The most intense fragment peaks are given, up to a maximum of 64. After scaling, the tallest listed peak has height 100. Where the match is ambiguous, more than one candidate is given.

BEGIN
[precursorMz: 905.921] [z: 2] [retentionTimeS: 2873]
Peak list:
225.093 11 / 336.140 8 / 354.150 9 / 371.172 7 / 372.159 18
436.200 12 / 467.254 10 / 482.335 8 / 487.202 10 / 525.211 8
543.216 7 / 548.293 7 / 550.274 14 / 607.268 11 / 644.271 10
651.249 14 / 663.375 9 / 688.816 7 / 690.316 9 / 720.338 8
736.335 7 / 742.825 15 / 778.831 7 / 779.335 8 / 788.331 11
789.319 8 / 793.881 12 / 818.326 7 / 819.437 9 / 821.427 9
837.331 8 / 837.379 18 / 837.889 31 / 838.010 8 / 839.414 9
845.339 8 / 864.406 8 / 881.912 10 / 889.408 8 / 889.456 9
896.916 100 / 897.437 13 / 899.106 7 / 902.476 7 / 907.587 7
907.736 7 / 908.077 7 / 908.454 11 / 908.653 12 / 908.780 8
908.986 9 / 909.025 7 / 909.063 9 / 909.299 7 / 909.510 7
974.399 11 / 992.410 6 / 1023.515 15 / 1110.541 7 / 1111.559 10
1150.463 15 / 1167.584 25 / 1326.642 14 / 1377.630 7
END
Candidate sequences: {"HSFGGGTGSGFASLLMER": "very likely, 90%"}
Elemental formula: C78H119N23O25S; Monoisotopic mass: 1809.8468 Da; Specificity: one end was not made by the enzyme; Order not shown by the fragments: A12-S13, M16-R18
Fragment ions: 548.293 -> y4; 819.437 -> y7; 1023.515 -> y9; 1110.541 -> y10; 1167.584 -> y11; 720.338 -> y15^2; 793.881 -> y16^2; 837.379 -> y17^2; 225.093 -> b2; 372.159 -> b3; 543.216 -> b6; 644.271 -> b7; 788.331 -> b9; 845.339 -> b10; 992.410 -> b11; 1150.463 -> b13; 688.816 -> b15^2; 354.150 -> b3-18; 525.211 -> b6-18; 974.399 -> b11-18; 896.916 -> precursor-18^2

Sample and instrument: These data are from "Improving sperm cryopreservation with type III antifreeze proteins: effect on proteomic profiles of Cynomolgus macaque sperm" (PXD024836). Sample conditions: organism: Macaca fascicularis; material: sperm. The sample was digested using trypsin. The mass spectrometer used for acquisition was timsTOF Pro.